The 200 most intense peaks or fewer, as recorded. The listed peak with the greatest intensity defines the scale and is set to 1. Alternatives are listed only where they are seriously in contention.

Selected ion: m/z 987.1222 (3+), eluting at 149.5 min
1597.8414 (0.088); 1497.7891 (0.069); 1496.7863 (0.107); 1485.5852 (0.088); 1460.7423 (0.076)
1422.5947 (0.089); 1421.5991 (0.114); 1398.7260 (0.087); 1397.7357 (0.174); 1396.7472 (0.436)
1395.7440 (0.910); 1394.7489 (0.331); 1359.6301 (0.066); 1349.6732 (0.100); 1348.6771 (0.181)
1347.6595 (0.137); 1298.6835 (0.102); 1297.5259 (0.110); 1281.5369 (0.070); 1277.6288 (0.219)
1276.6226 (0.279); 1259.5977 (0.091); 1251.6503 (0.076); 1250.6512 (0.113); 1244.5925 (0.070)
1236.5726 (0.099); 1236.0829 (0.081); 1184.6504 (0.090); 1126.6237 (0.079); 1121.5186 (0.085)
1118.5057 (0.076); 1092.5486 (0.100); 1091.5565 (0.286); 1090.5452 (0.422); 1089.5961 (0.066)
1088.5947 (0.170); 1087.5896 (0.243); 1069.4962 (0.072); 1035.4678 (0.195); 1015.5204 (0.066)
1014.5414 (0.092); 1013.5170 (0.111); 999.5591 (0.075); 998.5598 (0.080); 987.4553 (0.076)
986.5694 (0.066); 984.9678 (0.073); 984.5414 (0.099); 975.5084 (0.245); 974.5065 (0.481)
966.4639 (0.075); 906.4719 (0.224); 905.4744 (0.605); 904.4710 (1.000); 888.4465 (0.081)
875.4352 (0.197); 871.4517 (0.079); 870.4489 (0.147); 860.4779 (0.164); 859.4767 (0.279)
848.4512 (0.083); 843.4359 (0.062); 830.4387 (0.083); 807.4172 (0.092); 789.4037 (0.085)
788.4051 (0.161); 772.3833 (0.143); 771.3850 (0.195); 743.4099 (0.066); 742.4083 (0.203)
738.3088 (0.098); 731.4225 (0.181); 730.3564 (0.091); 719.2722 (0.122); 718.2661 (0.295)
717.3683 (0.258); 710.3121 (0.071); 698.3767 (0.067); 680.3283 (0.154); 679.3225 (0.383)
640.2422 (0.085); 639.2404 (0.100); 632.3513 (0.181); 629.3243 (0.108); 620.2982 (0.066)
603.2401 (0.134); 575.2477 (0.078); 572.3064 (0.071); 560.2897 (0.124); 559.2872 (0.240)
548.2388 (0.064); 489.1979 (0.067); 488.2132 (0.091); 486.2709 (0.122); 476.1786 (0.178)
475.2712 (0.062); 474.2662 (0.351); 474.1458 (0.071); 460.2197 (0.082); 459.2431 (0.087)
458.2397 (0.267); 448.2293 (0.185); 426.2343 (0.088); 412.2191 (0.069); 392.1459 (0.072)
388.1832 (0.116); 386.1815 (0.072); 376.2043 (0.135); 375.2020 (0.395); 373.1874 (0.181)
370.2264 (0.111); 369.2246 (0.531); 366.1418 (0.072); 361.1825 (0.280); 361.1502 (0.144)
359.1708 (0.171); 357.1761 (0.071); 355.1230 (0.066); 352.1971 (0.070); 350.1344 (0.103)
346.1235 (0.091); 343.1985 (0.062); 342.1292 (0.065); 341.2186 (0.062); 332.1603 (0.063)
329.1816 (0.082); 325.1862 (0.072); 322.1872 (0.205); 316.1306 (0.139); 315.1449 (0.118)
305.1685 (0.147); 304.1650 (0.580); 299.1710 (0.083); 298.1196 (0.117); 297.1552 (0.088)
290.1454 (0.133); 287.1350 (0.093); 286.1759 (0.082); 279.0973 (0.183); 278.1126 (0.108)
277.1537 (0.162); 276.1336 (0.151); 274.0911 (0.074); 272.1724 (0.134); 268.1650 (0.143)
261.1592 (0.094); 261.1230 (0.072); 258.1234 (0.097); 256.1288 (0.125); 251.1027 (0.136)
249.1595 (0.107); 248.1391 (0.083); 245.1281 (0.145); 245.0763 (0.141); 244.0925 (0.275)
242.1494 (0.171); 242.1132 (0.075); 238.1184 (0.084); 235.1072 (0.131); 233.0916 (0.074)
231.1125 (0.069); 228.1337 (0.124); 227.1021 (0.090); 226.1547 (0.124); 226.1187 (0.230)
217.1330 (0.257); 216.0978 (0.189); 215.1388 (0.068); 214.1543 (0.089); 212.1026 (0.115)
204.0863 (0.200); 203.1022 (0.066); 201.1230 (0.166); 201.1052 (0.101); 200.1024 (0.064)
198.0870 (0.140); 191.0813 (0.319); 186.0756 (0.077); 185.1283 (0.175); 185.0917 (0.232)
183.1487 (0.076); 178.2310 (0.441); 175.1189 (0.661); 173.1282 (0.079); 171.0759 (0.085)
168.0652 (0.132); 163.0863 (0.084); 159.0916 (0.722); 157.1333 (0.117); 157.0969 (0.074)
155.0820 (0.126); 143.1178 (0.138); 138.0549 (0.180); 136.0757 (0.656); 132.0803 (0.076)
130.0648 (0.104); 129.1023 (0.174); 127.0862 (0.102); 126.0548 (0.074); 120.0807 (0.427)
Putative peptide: (+57.02)-LATTGQLYLAWQAGMDM(+15.99)C(+57.02)SAGWLADR
Probability: 0.35
Measured neutral mass: 2958.345 Da
Explained peaks: 159.0916 is Imm-W | 175.1189 is y1 | 136.0757 is Imm-Y | 474.2662 is y4 | 361.1825 is y3 | 717.3683 is y6 | 742.4083 is b7 | 875.4352 is y8 | 1035.4678 is y9 | 216.0978 is int. SAG | 242.1494 is b2 | 788.4051 is y7 | 198.0870 is int. SAG-H2O | 143.1178 is a1 | 290.1454 is y2 | 315.1449 is int. AGW | 388.1832 is int. TTGQ | 1421.5991 is y13-CH4SO | 1297.5259 is y11 | 629.3243 is b6 | 287.1350 is int. TGQ | 214.1543 is a2 | 1422.5947 is y13-CH4SO M+1 | 1485.5852 is y13 | 426.2343 is b4-H2O | 789.4037 is y7 M+1 | 299.1710 is int. GQL | 888.4465 is b8-NH3 | 1118.5057 is y10-CH4SO | 386.1815 is int. AWQ | 325.1862 is b3-H2O | 743.4099 is b7 M+1 | 343.1985 is b3 | 475.2712 is y4 M+1

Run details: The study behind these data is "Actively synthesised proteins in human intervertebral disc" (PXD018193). The sample was prepared from Homo sapiens. The sample: material: annulus fibrosus; treatment: ex vivo explant culture with heavy arginine and lysine in hypoxia (1% oxygen); time: 7 days; medium: arginine- and lysine-free alpha-MEM with 10% dialysed FBS, Arg6 and Lys4. Protein digestion was performed with trypsin. Instrument and fragmentation method: Orbitrap Fusion Lumos, HCD.